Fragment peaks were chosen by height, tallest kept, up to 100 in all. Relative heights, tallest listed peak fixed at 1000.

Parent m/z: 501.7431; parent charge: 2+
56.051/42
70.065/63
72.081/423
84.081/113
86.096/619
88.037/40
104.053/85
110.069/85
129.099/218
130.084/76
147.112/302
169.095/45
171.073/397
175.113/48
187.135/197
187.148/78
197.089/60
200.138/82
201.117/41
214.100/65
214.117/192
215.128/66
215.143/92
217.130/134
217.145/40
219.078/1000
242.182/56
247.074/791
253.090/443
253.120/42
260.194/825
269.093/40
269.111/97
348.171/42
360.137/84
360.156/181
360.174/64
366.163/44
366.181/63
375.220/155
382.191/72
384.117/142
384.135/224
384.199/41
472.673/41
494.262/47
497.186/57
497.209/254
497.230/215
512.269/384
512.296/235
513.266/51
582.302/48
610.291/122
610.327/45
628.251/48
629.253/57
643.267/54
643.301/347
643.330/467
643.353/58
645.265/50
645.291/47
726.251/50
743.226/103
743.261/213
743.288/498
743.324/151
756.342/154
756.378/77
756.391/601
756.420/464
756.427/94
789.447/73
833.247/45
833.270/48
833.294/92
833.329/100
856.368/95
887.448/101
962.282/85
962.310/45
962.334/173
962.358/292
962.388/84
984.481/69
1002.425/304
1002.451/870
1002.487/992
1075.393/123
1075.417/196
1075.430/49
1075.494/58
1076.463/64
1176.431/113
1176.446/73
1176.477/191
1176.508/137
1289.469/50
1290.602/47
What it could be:
  DMLMHDIK [99%]
Monoisotopic mass: 1001.4674 Da | Matched intensity: 40% | Bonds covered: 7 of 7 | Residues the ladder does not order: none
Fragment matches: 84.08 = Imm-K-NH3, 86.10 = Imm-L/I, 88.04 = a1, 104.05 = Imm-M, 110.07 = Imm-H, 129.10 = y1-H2O, 130.08 = y1-NH3, 147.11 = y1, 219.08 = a2, 242.18 = y2-H2O, 247.07 = b2, 260.19 = y2, 360.16 = b3, 366.18 = internal-HDI, 375.22 = y3, 382.19 = internal-LMH, 384.14 = internal-MHD, 494.26 = y4-H2O, 497.21 = internal-LMHD, 512.30 = y4, 628.25 = b5, 643.33 = y5, 743.29 = b6, 756.42 = y6, 856.37 = b7, 887.45 = y7

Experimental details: Experimental condition: organism: Lactobacillus reuteri; strain: ATCC 23272; material: cell pellet; time: 60 h growth; medium: MRS broth, anaerobic. Peptides were produced with trypsin as the protease. The instrument was TripleTOF 5600.